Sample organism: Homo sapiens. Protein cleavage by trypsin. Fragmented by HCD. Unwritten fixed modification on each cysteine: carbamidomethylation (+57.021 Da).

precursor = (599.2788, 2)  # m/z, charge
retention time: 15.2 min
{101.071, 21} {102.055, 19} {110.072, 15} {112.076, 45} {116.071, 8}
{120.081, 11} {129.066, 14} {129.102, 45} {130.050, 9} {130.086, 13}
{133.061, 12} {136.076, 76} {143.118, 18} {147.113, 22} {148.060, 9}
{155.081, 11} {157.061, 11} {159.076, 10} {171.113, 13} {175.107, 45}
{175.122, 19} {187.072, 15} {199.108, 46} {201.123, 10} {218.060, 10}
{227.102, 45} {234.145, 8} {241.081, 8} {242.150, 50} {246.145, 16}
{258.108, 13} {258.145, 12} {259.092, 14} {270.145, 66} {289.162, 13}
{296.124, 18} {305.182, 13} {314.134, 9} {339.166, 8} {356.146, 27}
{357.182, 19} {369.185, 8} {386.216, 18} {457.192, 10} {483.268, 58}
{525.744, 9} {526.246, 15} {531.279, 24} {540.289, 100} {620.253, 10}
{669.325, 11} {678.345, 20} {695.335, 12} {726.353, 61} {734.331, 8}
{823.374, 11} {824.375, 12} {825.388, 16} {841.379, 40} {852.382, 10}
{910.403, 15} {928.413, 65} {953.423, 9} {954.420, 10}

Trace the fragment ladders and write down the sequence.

The precursor, m/z 599.2788 with charge state 2+, has neutral mass 1196.543 Da.

y series | from C-terminus | start H2O + H+ (19.018):
y1 175.122: +156.104 = R
y ion 289.162: +114.040 = a gap consistent with N, or G + G
y ion 386.216: +97.054 = P
y ion 483.268: +97.052 = P
y ion 540.289: +57.021 = G
y ion 669.325: +129.036 = E
y ion 726.353: +57.028 = G
y ion 841.379: +115.026 = D
y ion 928.413: +87.034 = S
Mass difference, last y ion to MH+: 269.14 = an unresolved gap

From a start of one proton (1.007), the b ions read from the N-terminal end:
b ion 157.061: +156.054 = an unresolved gap
b ion 270.145: +113.084 = L/I
b ion 357.182: +87.037 = S

Combined: <gap 156.054>LSDGEGPP<gap 114.040>R. These steps give only the mass of each gap. I and L are not distinguished.

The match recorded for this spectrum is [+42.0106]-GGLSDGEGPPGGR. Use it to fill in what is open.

- [+42.0106]-GG: calculated 156.053, observed 156.054
- GG: calculated 114.043, observed 114.040
Its calculated mass is 1196.542 Da, and the precursor gives 1196.543.

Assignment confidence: very strong, 99%
Labelled peaks: immonium E at 102.055, a2 at 129.066, int. GL-CO at 143.118, int. GP at 155.081, b2 at 157.061, int. GE-CO at 159.076, int. GL at 171.113, y1 at 175.122, int. GE at 187.072, int. LS at 201.123, a3 at 242.150, int. GLS at 258.145, b3 at 270.145, y3 at 289.162, b4-H2O at 339.166, b4 at 357.182, y4-NH3 at 369.185, y4 at 386.216, y5 at 483.268, y6 at 540.289, y7 at 669.325, y8 at 726.353, y9-H2O at 823.374, y9 at 841.379, y10-H2O at 910.403, y10 at 928.413